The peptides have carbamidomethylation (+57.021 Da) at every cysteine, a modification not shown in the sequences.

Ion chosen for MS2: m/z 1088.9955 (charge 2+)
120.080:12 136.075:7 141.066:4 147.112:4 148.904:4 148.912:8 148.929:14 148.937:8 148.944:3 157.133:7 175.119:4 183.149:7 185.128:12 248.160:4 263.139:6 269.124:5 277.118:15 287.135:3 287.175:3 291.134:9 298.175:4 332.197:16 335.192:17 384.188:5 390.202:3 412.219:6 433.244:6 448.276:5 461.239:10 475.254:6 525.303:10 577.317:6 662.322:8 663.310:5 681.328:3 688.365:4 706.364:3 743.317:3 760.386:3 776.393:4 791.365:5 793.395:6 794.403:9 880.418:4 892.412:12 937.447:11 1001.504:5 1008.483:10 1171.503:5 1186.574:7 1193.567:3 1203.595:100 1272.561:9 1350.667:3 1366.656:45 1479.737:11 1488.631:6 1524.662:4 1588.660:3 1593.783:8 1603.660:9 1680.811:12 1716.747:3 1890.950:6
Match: AIFEIDSETM(+31.99)AGSSEEISTK (highly likely)
Modified residues: dioxidation on M10
Chemical formula: C90H145N21O39S
Error: +1.6 ppm
Share of listed intensity explained: 30%
Cleavages seen: 17 of 19
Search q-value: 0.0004
Peak identities:
imm. F	120.080
y1	147.112
a2	157.133
b2	185.128
y2	248.160
b3	332.197
y3	335.192
internal-IFE	390.202
a4	433.244
y4	448.276
b4	461.239
y5	577.317
y6	706.364
y7	793.395
y8	880.418
y9	937.447
y10	1008.483
y11	1171.503
y12	1272.561
y14	1488.631
y15	1603.660
y16	1716.747

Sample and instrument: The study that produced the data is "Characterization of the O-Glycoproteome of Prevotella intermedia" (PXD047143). The sample under study is from Prevotella intermedia ATCC 25611 = DSM 20706. Sample details: strain: ATCC 25611. For digestion, trypsin was used. Acquisition instrument: Orbitrap Fusion Lumos.